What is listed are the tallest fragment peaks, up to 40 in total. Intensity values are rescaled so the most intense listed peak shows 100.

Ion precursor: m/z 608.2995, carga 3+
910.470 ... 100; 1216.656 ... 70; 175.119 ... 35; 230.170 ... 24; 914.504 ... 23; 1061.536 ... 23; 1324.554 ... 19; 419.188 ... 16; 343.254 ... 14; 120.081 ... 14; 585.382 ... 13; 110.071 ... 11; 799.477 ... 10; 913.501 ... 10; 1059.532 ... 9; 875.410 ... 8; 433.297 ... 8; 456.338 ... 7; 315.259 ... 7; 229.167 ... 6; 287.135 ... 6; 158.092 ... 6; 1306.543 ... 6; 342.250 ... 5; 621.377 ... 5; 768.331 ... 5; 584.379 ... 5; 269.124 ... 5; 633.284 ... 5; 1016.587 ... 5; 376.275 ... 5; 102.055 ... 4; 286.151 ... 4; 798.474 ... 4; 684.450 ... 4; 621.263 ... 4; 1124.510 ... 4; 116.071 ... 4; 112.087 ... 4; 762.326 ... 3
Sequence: HPDEAAFFDTASTGK(+229.16)
How sure: moderate
Interpreted peaks: 376.275 is y1, 433.297 is y2, 621.377 is y4, 621.263 is b6, 768.331 is b7, 102.055 is immonium E, 110.071 is immonium H, 120.081 is immonium F, 230.170 is intact tag

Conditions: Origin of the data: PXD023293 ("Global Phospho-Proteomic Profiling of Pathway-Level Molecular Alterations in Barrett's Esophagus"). Sample organism: Homo sapiens. Sample details: material: esophageal biopsy; multiplexed: Barrett's esophagus, paired adjacent normal and non-Barrett's control biopsies. Digested with trypsin. Data acquired on Q Exactive HF-X. Fragment m/z values are singly charged equivalents where a charge could be assigned, and as recorded otherwise.